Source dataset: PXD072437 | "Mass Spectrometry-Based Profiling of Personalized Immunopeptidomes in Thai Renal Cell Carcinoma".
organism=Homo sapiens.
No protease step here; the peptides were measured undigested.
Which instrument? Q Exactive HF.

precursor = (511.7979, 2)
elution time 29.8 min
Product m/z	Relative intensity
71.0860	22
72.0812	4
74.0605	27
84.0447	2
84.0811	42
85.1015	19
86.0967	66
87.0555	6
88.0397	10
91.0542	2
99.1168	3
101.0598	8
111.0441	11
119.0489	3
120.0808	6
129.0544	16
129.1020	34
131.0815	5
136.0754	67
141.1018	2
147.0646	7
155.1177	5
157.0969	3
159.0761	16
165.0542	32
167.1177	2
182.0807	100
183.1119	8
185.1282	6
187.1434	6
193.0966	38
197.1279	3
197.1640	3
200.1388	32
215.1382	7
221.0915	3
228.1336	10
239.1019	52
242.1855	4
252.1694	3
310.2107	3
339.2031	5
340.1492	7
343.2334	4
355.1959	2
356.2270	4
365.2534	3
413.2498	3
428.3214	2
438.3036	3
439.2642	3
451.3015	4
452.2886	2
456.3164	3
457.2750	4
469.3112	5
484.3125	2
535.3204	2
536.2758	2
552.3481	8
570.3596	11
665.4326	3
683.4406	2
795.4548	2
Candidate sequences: {"NLKITITGY": "99%"}
Modified residues: none | Elemental formula: C47H79N11O14 | Calculated mass: 1021.5808 Da | Precursor error: +0.4 ppm | Explained intensity: 65% | Bond coverage: 7 of 8 | Measured neutral mass: 1021.581 Da | Order taken from the database: N1-L2
Fragment ions: 74.0605 (Imm-T), 84.0811 (Imm-K-17), 86.0967 (Imm-L/I), 87.0555 (a1), 131.0815 (internal-TG-28), 136.0754 (Imm-Y), 159.0761 (internal-TG), 182.0807 (y1), 187.1434 (internal-IT-28), 197.1279 (internal-IT-18), 200.1388 (a2), 215.1382 (internal-IT), 221.0915 (y2-18), 228.1336 (b2), 239.1019 (y2), 242.1855 (internal-LK), 339.2031 (b3-17), 340.1492 (y3), 343.2334 (internal-KIT), 356.2270 (b3), 451.3015 (b4-18), 452.2886 (b4-17), 456.3164 (internal-LKIT), 469.3112 (b4), 552.3481 (b5-18), 570.3596 (b5), 665.4326 (b6-18), 683.4406 (b6), 795.4548 (y7)